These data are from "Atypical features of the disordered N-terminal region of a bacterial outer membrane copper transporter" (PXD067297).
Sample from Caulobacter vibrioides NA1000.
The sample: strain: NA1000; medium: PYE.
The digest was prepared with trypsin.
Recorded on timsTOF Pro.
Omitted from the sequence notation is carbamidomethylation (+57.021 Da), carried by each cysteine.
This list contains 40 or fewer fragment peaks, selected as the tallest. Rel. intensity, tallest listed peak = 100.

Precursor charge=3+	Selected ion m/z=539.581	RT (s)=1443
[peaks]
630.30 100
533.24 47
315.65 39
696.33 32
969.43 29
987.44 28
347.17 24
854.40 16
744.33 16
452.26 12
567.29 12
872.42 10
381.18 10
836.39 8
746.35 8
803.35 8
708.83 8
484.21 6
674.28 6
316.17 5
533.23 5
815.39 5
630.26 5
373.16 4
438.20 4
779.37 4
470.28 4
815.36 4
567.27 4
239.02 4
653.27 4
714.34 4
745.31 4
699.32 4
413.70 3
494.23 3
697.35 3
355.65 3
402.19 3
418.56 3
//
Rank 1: EALRDETGDPWDGR
Confidence: firm, 99%
Modifications: none
Source protein: Quinol cytochrome oxidase polypeptide I (qoxB, A0A0H3C8Y3)
Order taken from the database: L3-R4, D5-E6, D12-R14
Assigned peaks:
mz,ion
347.17,y3
533.24,y4
630.30,y5
315.65,y5^2
373.16,y6^2
708.83,y12^2
744.33,y13^2
470.28,b4
714.34,b6
815.39,b7
872.42,b8
987.44,b9
494.23,b9^2
452.26,b4-H2O
567.29,b5-H2O
696.33,b6-H2O
854.40,b8-H2O
969.43,b9-H2O